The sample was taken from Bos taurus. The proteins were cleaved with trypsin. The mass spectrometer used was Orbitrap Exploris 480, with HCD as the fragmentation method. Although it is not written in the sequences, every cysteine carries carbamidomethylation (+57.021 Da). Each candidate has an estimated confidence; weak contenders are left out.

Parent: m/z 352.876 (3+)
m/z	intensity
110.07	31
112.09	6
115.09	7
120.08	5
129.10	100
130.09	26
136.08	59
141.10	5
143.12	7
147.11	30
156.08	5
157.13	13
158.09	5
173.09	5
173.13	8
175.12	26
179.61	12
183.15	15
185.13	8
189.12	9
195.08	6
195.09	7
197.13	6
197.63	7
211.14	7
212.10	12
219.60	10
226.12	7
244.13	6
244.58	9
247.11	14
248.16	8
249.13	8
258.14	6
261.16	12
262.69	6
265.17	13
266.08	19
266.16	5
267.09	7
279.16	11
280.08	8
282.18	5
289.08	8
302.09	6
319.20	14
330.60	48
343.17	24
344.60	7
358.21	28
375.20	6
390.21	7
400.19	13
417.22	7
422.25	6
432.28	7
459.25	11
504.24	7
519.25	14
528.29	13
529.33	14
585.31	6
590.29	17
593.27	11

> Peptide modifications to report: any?
No, nothing to report.

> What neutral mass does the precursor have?
1055.606 Da, found by subtracting 1.00728 from the m/z and multiplying the difference by 3.

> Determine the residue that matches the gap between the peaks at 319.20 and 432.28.
The gap comes to 113.08. The residue that fits is leucine or isoleucine (L/I), residue mass 113.08.

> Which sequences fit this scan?
- RADGKPIATK (prob. 99%)

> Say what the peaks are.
[(129.10, "y(1)-H2O"), (147.11, "y(1)"), (130.09, "y(1)-NH3"), (343.17, "b(3)"), (529.33, "y(5)"), (319.20, "y(3)"), (528.29, "b(5)"), (400.19, "b(4)"), (265.17, "y(5)++"), (248.16, "y(2)"), (432.28, "y(4)"), (112.09, "immonium R-NH3")]